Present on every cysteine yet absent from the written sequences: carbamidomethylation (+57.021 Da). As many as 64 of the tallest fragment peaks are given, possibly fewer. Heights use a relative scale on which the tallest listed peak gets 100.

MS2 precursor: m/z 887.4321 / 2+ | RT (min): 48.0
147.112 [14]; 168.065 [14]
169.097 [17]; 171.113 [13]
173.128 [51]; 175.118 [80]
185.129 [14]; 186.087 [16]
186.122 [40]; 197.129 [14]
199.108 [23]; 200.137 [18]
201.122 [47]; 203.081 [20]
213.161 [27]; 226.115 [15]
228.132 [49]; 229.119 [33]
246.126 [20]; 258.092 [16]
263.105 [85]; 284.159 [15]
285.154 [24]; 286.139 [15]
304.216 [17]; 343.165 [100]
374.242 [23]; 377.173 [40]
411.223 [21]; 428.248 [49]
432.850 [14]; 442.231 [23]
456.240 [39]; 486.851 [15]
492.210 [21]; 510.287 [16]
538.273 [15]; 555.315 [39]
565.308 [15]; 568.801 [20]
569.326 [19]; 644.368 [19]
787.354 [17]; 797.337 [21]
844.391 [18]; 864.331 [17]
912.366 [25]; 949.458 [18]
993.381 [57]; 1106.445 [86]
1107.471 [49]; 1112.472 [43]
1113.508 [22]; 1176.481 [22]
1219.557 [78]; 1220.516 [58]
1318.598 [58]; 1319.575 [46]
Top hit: GGLDIVIIEQEDDSDR (confidence 99%)
PTMs: none; Elemental formula: C73H120N20O31; Mass error: +3.8 ppm; Intensity explained: 41%; Backbone bonds with an ion: 10 of 15; Species: Homo sapiens; Stretches of unproven order: G1-L3, Q10-D12, S14-D15
Peak identities: 175.12 = y(1), 200.14 = a(3), 228.13 = b(3), 286.14 = GLD internal, 343.17 = b(4), 377.17 = y(3), 428.25 = a(5), 456.24 = b(5), 492.21 = y(4), 555.32 = b(6), 864.33 = y(7), 993.38 = y(8), 1106.45 = y(9), 1219.56 = y(10), 1318.60 = y(11)

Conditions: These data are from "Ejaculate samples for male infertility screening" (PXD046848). The sample was obtained from Homo sapiens. Sample details: material: spermatozoa; clinical group: healthy normozoospermic fertile. Peptides were generated by digestion with trypsin. Instrument | Q Exactive HF.